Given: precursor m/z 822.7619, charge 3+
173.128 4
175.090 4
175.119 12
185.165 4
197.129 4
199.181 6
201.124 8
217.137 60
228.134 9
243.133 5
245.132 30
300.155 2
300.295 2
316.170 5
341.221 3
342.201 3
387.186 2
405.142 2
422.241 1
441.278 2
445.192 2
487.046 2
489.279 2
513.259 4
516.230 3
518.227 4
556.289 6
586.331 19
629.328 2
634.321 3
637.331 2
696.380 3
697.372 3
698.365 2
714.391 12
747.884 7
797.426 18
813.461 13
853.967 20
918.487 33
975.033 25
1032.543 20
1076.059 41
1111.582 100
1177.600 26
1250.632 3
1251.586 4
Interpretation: IMASDLEIVNILERSPESFFR
Reliability: 0.99
Mods: none
Mass error: +0.6 ppm
Explained intensity: 76%
Bond coverage: 12 of 20
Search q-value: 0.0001
Neutral mass: 2465.264 Da
Assignments: y1 (175.119), y4 (556.289), y8²⁺ (513.259), y10²⁺ (634.321), y12²⁺ (747.884), y13²⁺ (797.426), y14²⁺ (853.967), y15²⁺ (918.487), y16²⁺ (975.033), y17²⁺ (1032.543), y18²⁺ (1076.059), y19²⁺ (1111.582), b2 (245.132), b3 (316.170), b5 (518.227), y10-NH3 (1250.632), a2 (217.137), internal NI (228.134), internal LE (243.133), internal NIL (341.221), internal EIV (342.201), internal ASDL (387.186), internal MASD (405.142), internal SDLE (445.192)

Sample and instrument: Sample: Mus musculus. Sample details: material: nuclear extract; extract: GFP-trap immunoprecipitate. Enzyme used for proteolysis: trypsin. Precursors were fragmented using HCD; instrument: Q Exactive HF-X.